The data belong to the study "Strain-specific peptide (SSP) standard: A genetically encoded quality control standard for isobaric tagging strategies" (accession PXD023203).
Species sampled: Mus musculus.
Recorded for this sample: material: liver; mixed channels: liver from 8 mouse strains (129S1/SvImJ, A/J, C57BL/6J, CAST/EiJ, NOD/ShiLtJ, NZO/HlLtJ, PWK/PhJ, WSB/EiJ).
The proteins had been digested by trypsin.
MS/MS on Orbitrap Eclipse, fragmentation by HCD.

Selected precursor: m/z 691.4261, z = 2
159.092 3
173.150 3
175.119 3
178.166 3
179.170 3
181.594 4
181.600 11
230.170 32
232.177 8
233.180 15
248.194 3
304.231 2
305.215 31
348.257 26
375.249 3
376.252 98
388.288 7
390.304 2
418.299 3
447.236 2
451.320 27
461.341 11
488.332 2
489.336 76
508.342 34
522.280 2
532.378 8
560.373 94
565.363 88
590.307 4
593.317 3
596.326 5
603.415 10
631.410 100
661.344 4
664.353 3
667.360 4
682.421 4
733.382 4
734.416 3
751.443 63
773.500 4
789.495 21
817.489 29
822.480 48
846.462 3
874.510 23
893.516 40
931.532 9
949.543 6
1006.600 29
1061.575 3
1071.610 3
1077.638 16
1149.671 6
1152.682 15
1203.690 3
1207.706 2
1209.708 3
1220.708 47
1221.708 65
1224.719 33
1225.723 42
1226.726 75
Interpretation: [+304.2071]-ALAAWGGK[+304.2071] (confidence 0.99)
Modified residues: a TMTpro tag on the N-terminus and a TMTpro tag on K8
Formula: C52[13C]14H106N12[15N]4O15
Calculated monoisotopic mass: 1380.8375 Da
Matched intensity: 65%
From protein: Fructose-bisphosphate aldolase B (Aldob, Q91Y97)
Observed mass: 1380.838 Da
Peptide ends: one end was not made by the enzyme
Residues whose order the peaks leave open: none
Assigned peaks:
y1	451.320
y2	508.342
y3	565.363
y4	751.443
y5	822.480
y6	893.516
y7	1006.600
b1	376.252
b2	489.336
b3	560.373
b4	631.410
b5	817.489
b6	874.510
b7	931.532
y4-17	734.416
a1	348.257
a2	461.341
a3	532.378
a4	603.415
a5	789.495
precursor-18^2+	682.421
immonium W	159.092
cleaved tag	305.215